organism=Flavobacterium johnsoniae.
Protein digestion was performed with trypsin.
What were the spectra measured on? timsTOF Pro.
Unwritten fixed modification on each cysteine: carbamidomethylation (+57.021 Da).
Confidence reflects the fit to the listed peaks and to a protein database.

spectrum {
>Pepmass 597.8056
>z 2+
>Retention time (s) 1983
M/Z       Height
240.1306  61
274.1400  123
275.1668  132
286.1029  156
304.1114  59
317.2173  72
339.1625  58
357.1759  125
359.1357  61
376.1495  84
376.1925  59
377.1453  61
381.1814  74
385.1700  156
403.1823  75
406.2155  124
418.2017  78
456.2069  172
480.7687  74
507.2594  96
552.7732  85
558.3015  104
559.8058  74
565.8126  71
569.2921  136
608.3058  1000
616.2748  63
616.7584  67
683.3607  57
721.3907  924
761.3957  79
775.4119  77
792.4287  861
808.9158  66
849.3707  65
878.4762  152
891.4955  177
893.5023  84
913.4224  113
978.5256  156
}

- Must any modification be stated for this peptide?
  No modification to report.

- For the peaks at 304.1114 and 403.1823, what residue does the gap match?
  Delta = 99.0709; match: valine (V) (residue mass 99.0684).

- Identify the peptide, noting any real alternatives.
  - ESSVAITTMGAK, very strong

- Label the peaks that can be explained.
  406.22 is y4, 507.26 is y5, 608.31 is y6, 721.39 is y7, 792.43 is y8, 891.50 is y9, 978.53 is y10, 304.11 is b3, 403.18 is b4, 286.10 is b3-H2O, 385.17 is b4-H2O, 456.21 is b5-H2O, 569.29 is b6-H2O, 274.14 is int SSV

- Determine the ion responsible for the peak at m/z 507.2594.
  Ion y5 is the peak at m/z 507.2594: the last 5 residues (TMGAK), charge 1+.

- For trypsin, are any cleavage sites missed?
  There are none.